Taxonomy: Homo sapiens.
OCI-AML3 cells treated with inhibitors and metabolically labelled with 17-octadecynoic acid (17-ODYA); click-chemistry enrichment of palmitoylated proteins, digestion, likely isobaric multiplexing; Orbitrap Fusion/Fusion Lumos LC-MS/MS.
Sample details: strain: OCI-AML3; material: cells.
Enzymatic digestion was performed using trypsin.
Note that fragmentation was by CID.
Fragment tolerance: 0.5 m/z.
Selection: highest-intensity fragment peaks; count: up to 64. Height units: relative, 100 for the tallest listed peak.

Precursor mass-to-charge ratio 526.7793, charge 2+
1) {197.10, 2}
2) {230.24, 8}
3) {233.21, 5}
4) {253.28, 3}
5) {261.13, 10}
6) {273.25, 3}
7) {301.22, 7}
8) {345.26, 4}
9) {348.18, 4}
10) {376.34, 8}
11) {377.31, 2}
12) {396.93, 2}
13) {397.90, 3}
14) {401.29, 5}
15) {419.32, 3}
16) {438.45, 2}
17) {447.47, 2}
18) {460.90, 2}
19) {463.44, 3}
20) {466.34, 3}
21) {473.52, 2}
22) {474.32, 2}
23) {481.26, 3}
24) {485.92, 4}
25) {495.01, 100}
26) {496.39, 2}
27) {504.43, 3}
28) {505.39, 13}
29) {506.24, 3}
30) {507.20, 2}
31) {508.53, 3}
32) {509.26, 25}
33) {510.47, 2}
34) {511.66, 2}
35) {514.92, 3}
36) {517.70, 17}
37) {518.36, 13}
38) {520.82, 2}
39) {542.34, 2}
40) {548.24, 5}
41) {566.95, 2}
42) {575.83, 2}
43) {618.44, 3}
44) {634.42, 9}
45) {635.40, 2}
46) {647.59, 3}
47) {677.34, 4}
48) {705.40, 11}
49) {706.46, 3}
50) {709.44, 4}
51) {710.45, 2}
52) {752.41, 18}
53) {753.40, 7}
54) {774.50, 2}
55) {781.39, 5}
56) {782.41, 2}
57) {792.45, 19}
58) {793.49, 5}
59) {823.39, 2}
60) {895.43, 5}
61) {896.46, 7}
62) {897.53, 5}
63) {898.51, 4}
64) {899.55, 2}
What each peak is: 376.34 is y1 | 505.39 is y2 | 634.42 is y3 | 705.40 is y4 | 792.45 is y5 | 261.13 is b2 | 348.18 is b3 | 419.32 is b4 | 548.24 is b5 | 677.34 is b6 | 774.50 is y5-18 | 401.29 is b4-18 | 233.21 is a2 | 517.70 is parent-18^2 | 377.31 is y1 13C | 506.24 is y2 13C | 635.40 is y3 13C | 706.46 is y4 13C | 793.49 is y5 13C
Putative peptide: M(+15.99)LSAEEK(+229.16)
Conf.: firm, 98%
Modified residues: oxidation on M1 and a TMT 6/10/11-plex tag on K7; Formula: C41[13C]4H78N9[15N]O16S; Monoisotopic mass: 1051.5423 Da; From protein: Hemoglobin fetal subunit beta (P02081); Location: 1-7; Observed mass: 1051.544 Da